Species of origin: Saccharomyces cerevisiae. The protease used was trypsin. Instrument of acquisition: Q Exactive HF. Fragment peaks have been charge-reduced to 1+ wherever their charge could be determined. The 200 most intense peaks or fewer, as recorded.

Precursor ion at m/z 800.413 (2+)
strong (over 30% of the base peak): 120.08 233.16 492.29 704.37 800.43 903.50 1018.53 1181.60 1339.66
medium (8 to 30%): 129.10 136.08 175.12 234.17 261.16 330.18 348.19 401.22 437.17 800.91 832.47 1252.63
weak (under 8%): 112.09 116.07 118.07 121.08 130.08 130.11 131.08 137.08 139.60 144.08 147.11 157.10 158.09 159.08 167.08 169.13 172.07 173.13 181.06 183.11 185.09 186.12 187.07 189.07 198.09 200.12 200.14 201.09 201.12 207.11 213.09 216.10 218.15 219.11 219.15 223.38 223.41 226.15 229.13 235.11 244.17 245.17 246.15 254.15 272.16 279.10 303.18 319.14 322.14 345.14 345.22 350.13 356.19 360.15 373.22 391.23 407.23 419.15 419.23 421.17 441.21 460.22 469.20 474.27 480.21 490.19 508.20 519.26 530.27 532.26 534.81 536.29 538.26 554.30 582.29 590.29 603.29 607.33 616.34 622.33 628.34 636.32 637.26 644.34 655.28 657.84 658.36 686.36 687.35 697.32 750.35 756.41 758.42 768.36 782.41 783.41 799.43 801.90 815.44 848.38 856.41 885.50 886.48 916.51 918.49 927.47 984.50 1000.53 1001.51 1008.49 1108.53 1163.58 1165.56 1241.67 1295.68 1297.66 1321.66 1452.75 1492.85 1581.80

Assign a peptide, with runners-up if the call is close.
FISAYDAKPDFVAR (prob. 0.99)

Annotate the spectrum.
Imm-R-NH3 = 112.09 | Imm-F = 120.08 | Imm-F isotope = 121.08 | SA-CO internal = 131.08 | Imm-Y = 136.08 | Imm-Y isotope = 137.08 | y1-NH3 = 158.09 | SA internal = 159.08 | IS-CO internal = 173.13 | y1 = 175.12 | IS-H2O internal = 183.11 | PD-CO internal = 185.09 | DA internal = 187.07 | AK internal = 200.14 | IS internal = 201.12 | AY-CO internal = 207.11 | PD internal = 213.09 | KP internal = 226.15 | y2-NH3 = 229.13 | a2 = 233.16 | a2 isotope = 234.17 | AY internal = 235.11 | y2 = 246.15 | ISA-H2O internal = 254.15 | b2 = 261.16 | ISA internal = 272.16 | YD internal = 279.10 | SAY internal = 322.14 | b3-H2O = 330.18 | y3 = 345.22 | b3 = 348.19 | AYD internal = 350.13 | PDF internal = 360.15 | a4 = 391.23 | b4-H2O = 401.22 | b4 = 419.23 | AYDA internal = 421.17 | SAYD internal = 437.17 | y4 = 492.29 | a5 = 554.30 | b5 = 582.29 | y6-H2O = 686.36 | y6-NH3 = 687.35 | b6 = 697.32 | y6 = 704.37 | b7-H2O = 750.35 | b7 = 768.36 | y7-NH3 = 815.44 | y7 = 832.47 | y8-H2O = 885.50 | y8-NH3 = 886.48 | y8 = 903.50 | y9-NH3 = 1001.51 | y9 = 1018.53 | b10 = 1108.53 | y10-H2O = 1163.58 | y10 = 1181.60 | y11 = 1252.63 | y12-H2O = 1321.66 | y12 = 1339.66 | y13 = 1452.75